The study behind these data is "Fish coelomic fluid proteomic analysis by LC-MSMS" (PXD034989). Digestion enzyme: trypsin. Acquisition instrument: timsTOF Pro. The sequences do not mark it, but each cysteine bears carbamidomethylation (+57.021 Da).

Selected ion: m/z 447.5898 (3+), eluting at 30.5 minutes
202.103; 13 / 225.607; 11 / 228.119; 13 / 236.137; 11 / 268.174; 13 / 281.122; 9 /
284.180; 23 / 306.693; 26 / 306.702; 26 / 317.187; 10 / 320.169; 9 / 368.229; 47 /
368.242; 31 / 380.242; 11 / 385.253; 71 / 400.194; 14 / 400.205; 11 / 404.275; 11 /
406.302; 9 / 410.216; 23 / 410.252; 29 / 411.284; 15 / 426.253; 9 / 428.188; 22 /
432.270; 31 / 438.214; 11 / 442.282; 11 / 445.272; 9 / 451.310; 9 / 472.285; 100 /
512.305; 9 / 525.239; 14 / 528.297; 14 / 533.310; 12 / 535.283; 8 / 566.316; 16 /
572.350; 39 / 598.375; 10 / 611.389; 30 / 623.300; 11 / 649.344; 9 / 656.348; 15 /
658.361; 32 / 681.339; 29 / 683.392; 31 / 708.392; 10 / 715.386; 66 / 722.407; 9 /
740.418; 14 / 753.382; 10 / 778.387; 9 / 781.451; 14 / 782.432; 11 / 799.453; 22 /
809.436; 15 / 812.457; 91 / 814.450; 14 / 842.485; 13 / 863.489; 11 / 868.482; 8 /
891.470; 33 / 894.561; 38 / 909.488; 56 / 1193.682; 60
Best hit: FKRPPGWSPLR [0.50]; or FKRPPGWSPIR [0.50]
Measured neutral mass: 1339.748 Da
Marked peaks (first sequence): y3-NH3 (368.229); y3 (385.253); a3 (404.275); internal PGWS (428.188); b3 (432.270); internal PPGW (438.214); y4 (472.285); internal PPGWS (525.239); y5 (658.361); b6 (683.392); y6 (715.386); y8-H2O (891.470); y8 (909.488); y10 (1193.682)